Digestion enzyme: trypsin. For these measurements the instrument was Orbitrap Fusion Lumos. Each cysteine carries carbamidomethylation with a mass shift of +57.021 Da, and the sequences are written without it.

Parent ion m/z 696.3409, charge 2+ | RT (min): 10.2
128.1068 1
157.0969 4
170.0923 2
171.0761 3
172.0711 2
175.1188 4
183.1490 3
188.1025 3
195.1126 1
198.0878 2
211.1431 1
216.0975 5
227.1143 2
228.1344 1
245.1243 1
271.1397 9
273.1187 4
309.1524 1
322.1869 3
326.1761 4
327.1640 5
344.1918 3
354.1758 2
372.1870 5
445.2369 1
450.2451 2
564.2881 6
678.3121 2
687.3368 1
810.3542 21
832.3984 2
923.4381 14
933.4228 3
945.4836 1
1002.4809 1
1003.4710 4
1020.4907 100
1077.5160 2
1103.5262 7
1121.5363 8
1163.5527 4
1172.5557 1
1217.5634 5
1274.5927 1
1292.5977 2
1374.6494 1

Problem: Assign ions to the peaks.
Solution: 175.1188 y(1); 322.1869 y(2); 450.2451 y(3); 564.2881 y(4); 810.3542 y(6); 923.4381 y(7); 1020.4907 y(8); 1121.5363 y(9); 1292.5977 y(11); 157.0969 b(2); 271.1397 b(3); 372.1870 b(4); 1217.5634 b(11); 1002.4809 y(8)-H2O; 1003.4710 y(8)-NH3; 1103.5262 y(9)-H2O; 1274.5927 y(11)-H2O; 354.1758 b(4)-H2O; 344.1918 a(4); 687.3368 precursor-H2O++; 172.0711 int(GN); 183.1490 int(PL-CO); 188.1025 int(NT-CO); 198.0878 int(NT-H2O); 211.1431 int(PL); 216.0975 int(NT); 273.1187 int(GNT)

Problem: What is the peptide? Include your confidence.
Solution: VGNTPLDMNQFR
How sure: 0.99

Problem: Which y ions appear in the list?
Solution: y1, y2, y3, y4, y6, y7, y8, y9 and y11.